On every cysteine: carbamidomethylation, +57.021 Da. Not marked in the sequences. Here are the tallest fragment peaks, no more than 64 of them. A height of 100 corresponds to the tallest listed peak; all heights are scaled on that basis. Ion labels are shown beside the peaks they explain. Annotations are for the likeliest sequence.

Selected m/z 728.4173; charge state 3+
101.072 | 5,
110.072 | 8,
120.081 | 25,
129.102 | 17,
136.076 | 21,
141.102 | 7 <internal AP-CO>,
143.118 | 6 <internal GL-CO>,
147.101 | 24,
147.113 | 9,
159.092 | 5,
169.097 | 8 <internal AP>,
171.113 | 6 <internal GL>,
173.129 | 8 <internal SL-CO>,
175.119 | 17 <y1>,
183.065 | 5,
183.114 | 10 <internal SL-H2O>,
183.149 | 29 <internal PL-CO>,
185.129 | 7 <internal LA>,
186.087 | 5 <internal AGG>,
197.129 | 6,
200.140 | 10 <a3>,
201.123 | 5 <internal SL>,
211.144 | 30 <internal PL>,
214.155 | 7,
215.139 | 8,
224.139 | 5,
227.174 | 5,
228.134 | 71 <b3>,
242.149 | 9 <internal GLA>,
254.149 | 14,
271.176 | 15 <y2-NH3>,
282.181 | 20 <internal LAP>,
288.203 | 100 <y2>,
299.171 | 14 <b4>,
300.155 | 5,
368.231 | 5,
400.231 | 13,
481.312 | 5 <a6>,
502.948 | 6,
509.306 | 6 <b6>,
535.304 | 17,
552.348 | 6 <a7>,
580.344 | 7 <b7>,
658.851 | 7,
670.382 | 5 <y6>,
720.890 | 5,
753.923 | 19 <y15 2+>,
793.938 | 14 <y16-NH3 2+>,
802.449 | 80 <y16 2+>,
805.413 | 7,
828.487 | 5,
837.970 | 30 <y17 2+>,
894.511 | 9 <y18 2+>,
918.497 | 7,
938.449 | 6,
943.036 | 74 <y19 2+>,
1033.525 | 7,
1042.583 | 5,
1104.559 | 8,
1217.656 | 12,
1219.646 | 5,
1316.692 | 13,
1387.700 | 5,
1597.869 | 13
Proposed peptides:
1) GGLAPLAPPAGGSLRPTPLGDLR 0.90
Modified residues: none; Chemical formula: C97H163N29O28; Calculated mass: 2182.2222 Da; Organism: Chlamydomonas reinhardtii; Neutral mass: 2182.230 Da; Stretches of unproven order: G1-L3, P9-T17, P18-D21

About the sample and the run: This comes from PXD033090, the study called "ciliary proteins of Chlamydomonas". Derived from Chlamydomonas reinhardtii. The sample: strain: 21gr (CC-1690, mt+); genotype: wild type; material: cilia. Digestion: trypsin. Spectra were acquired by HCD fragmentation; the instrument was Q Exactive HF.